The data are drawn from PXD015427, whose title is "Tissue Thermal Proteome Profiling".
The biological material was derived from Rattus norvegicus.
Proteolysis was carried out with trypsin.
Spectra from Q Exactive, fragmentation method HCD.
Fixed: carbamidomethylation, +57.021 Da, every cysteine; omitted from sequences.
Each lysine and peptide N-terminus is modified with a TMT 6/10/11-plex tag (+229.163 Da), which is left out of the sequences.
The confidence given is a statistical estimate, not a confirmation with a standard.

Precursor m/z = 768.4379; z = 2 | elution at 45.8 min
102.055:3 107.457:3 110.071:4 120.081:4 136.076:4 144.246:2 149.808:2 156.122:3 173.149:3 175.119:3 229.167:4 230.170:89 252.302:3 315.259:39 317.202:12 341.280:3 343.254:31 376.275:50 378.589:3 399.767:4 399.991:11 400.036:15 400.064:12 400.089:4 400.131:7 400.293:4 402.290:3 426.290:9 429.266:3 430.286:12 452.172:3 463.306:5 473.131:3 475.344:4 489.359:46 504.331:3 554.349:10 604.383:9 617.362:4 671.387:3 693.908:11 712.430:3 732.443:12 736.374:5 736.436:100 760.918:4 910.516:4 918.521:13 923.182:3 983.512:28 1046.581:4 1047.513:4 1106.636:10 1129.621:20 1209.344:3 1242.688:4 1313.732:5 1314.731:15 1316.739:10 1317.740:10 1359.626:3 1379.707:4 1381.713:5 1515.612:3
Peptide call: IM[+15.9949]QWQDIK (confident, 99%)
Modified residues: oxidation on M2
Chemical formula: C64[13C]8H116N14[15N]2O18S
Matched intensity: 65%
Backbone bonds with an ion: 7 of 7
Precursor neutral mass: 1534.861 Da
What each peak is: 376.275: y1 +K, 489.359: y2 +I, 604.383: y3 +D, 732.443: y4 +Q, 918.521: y5 +W, 1046.581: y6 +Q, 343.254: b1 +I, 1047.513: b6, 1129.621: y7-CH4SO, 426.290: b2-CH4SO, 554.349: b3-CH4SO, 983.512: b6-CH4SO, 315.259: a1, 736.436: p-CH4SO++, 230.170: intact tag